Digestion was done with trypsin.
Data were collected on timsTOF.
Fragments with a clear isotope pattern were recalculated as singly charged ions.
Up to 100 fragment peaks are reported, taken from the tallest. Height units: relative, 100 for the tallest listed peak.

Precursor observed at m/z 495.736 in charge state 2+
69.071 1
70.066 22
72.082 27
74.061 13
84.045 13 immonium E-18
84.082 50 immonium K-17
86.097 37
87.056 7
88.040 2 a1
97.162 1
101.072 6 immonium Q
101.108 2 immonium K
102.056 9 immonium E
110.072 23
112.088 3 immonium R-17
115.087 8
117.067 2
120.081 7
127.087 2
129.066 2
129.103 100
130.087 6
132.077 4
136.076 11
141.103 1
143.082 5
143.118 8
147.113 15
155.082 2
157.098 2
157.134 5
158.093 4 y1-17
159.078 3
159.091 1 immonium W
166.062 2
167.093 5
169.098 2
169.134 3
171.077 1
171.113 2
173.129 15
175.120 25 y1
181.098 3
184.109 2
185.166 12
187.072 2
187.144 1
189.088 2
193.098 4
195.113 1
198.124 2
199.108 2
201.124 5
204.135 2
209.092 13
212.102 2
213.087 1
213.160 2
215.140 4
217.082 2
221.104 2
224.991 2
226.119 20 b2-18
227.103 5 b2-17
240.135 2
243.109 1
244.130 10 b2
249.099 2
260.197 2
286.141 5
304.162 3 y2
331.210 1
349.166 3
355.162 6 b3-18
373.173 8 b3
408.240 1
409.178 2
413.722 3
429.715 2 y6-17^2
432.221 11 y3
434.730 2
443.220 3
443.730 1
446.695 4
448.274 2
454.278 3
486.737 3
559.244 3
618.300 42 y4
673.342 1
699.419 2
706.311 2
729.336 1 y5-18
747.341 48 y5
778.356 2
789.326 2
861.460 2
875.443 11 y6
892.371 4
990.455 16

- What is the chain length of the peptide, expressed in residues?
  Length: 7 residues.

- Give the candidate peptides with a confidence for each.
  * DKEWQER (0.99)

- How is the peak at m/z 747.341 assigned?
  m/z 747.341: y5, the last 5 residues (EWQER), charge 1+.

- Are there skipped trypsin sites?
  1; cleavage was missed after K2.

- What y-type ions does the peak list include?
  y1, y2, y3, y4, y5 and y6.

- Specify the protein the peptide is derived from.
  Protein NipSnap homolog 3B (Nipsnap3b, Q9CQE1), residues 106 to 112.